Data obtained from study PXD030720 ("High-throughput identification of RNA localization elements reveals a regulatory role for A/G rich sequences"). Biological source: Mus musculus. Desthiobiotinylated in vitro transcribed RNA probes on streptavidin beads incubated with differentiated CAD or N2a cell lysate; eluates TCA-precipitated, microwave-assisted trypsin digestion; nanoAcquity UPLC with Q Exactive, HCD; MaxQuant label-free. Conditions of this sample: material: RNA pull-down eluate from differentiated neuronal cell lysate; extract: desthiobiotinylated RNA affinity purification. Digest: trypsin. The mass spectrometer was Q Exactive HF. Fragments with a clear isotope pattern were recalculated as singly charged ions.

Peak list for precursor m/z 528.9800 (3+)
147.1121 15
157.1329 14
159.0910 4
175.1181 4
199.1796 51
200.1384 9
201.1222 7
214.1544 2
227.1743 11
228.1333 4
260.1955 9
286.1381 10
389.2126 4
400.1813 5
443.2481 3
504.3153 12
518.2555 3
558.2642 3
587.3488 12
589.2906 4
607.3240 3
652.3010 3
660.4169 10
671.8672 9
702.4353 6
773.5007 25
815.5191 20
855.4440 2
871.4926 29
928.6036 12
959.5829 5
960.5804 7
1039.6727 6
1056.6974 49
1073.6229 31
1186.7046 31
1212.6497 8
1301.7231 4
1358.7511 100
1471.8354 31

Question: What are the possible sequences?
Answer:
#1 LLGDINWLRPFLK	0.99

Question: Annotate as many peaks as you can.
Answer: {"1358.7511": "y11", "199.1796": "a2", "1073.6229": "y8", "1186.7046": "y9", "1471.8354": "y12", "773.5007": "y6", "147.1121": "y1", "504.3153": "y4", "227.1743": "b2", "660.4169": "y5", "286.1381": "internal-LGD", "200.1384": "internal-IN-CO", "260.1955": "y2", "959.5829": "y7", "400.1813": "internal-GDIN", "1301.7231": "y10", "228.1333": "internal-IN", "159.0910": "imm. W"}

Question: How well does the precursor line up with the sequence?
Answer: With a calculated m/z of 528.9802, the error comes to -0.4 ppm.

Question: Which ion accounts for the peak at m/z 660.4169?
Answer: That peak, m/z 660.4169, is y5: the last 5 residues (RPFLK), charge 1+.

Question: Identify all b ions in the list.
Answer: b2.